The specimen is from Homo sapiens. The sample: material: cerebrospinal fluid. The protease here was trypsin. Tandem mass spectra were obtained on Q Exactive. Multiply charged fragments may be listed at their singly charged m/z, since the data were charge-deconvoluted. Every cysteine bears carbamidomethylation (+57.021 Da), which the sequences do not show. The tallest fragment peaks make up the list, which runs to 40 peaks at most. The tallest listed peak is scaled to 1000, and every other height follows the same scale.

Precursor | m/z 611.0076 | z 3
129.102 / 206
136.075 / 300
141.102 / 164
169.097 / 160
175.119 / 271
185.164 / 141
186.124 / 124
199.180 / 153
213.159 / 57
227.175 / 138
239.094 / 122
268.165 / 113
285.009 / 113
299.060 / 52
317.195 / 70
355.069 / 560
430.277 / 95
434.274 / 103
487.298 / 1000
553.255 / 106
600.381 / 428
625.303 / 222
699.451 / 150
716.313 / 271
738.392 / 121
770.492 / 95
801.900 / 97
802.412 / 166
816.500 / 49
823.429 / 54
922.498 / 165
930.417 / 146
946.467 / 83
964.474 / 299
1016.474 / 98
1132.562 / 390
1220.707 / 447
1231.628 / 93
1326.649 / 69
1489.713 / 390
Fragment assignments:
| m/z | ion |
|---|---|
| 175.119 | y1 |
| 317.195 | y3 |
| 430.277 | y4 |
| 487.298 | y5 |
| 600.381 | y6 |
| 699.451 | y7 |
| 770.492 | y8 |
| 434.274 | y9^2 |
| 213.159 | b2 |
| 964.474 | b8 |
| 1132.562 | b10 |
| 1231.628 | b11 |
| 946.467 | b8-18 |
| 185.164 | a2 |
| 141.102 | int. PA-28 |
| 169.097 | int. PA |
| 268.165 | int. PAV |
| 136.075 | Imm-Y |
Candidate: VLYREDTSPAVLGLAAR - secure, 99%
Modifications: none; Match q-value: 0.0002; From protein: Nidogen-2 (NID2, Q14112); Residues: 122-138; Order not fixed by the main ion series: V1-L2, Y3-S8